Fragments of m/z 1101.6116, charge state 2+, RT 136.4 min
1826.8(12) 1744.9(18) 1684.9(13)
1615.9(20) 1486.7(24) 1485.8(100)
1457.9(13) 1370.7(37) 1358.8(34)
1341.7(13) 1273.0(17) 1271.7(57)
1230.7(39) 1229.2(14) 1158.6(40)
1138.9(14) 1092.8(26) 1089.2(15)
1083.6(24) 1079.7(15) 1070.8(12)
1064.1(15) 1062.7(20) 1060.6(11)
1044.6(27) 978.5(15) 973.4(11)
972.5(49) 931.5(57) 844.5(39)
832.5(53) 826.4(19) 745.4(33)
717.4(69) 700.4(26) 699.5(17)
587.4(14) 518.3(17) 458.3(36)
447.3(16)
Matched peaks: [(447.3, "y2 +AK(+229.16)"), (518.3, "y3 +A"), (717.4, "y5 +QA"), (832.5, "y6 +D"), (931.5, "y7 +V"), (1044.6, "y8 +I"), (1230.7, "y9 +W"), (1358.8, "y10 +Q"), (1457.9, "y11 +V"), (1615.9, "y13 +GT"), (1744.9, "y14 +E"), (458.3, "b2 +(+229.16)-LD"), (587.4, "b3 +E"), (745.4, "b5 +GT"), (844.5, "b6 +V"), (972.5, "b7 +Q"), (1158.6, "b8 +W"), (1271.7, "b9 +I"), (1370.7, "b10 +V"), (1485.8, "b11 +D"), (1684.9, "b13 +QA"), (1826.8, "b15 +AA"), (700.4, "y5-NH3"), (1341.7, "y10-NH3"), (826.4, "b6-H2O"), (1092.8, "p-H2O++"), (973.4, "b7 isotope"), (1486.7, "b11 isotope")]
Proposed sequence: (+229.16)-LDEGTVQWIVDQAAAK(+229.16)
Probability: 0.99
Chemical formula: C93[13C]8H162N22[15N]2O30
Theoretical neutral mass: 2201.2098 Da
Precursor mass error: -0.5 ppm
Intensity explained: 83%
Bond coverage: 12 of 15
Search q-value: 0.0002
Protein match: Myotubularin-related protein 5 (SBF1, O95248)
Organism: Homo sapiens

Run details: Source species: Homo sapiens. The peptides result from digestion with trypsin. Run on Orbitrap Fusion Lumos, fragmented with CID. Fragment tolerance: 0.5 m/z.